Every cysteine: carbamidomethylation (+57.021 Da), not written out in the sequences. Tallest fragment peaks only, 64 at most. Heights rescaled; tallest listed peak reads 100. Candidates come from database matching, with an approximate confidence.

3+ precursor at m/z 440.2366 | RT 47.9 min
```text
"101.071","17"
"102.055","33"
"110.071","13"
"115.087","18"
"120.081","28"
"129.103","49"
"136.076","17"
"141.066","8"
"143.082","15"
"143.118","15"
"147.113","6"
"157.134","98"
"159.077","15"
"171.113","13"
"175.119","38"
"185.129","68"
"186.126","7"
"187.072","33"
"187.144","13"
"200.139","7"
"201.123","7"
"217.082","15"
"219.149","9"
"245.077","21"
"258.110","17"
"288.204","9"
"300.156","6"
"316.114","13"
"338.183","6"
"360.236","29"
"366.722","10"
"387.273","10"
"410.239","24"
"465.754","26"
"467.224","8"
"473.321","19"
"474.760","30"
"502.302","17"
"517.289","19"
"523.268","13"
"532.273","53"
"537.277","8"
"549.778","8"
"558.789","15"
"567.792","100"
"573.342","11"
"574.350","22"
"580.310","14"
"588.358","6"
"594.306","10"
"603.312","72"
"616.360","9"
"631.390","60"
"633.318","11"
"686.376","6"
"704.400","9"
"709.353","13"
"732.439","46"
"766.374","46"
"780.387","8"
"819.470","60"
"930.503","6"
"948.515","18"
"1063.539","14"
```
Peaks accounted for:
y1: 175.119
y3: 360.236
y4: 473.321
y6: 631.390
y7: 732.439
y7++: 366.722
y8: 819.470
y8++: 410.239
y9: 948.515
y9++: 474.760
y10: 1063.539
y10++: 532.273
y11++: 567.792
y12++: 603.312
b2: 185.129
y9-H2O: 930.503
y9-H2O++: 465.754
y10-H2O++: 523.268
y11-H2O++: 558.789
y12-H2O++: 594.306
a2: 157.134
internal AA-CO: 115.087
internal TG-H2O: 141.066
internal AA: 143.082
internal IG-CO: 143.118
internal TG: 159.077
internal IG: 171.113
internal GK: 186.126
internal AD: 187.072
internal ES: 217.082
internal DE: 245.077
internal AAD: 258.110
internal ADE: 316.114
imm. E: 102.055
First choice: LAADESTGTIGKR
Probability: 99%
Other possibilities: none close
PTMs: none | Monoisotopic mass: 1317.6888 Da | Precursor mass error: -0.7 ppm | Share of listed intensity explained: 71% | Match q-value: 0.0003 | Cleavage: one end was not made by the enzyme | Residues the ladder does not order: G8-T9, G11-K12

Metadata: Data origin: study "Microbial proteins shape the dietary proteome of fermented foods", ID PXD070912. Sample details: material: tempeh; extract: SDS lysate, S-Trap tryptic peptides. Protein cleavage by trypsin. The measurements used Orbitrap Exploris 480 as the mass spectrometer and HCD for fragmentation.